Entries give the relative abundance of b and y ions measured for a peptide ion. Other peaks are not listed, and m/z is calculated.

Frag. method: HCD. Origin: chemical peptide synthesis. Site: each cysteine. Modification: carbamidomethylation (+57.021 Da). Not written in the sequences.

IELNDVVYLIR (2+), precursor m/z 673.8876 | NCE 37
175.119 : 340 y1
243.134 : 1000 b2
288.203 : 120 y2
356.218 : 40 b3
401.287 : 150 y3
470.261 : 10 b4
496.282 : 10 y8^2
564.350 : 500 y4
585.288 : 10 b5
663.419 : 780 y5
762.487 : 660 y6
877.514 : 530 y7
991.557 : 860 y8
1104.641 : 930 y9
1233.684 : 260 y10

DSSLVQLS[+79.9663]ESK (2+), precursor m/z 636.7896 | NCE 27
147.113 : 250 y1
203.066 : 330 b2
234.145 : 140 y2
290.098 : 300 b3
403.182 : 430 b4
502.251 : 300 b5
530.186 : 210 y4
643.270 : 160 y5
870.397 : 1000 y7
983.481 : 260 y8
1070.513 : 280 y9

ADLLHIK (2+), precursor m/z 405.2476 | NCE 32
147.113 : 270 y1
187.071 : 540 b2
255.674 : 20 y4^2
260.197 : 450 y2
300.155 : 150 b3
312.216 : 230 y5^2
369.729 : 110 y6^2
397.256 : 1000 y3
510.340 : 920 y4
550.298 : 80 b5
623.424 : 630 y5
738.451 : 620 y6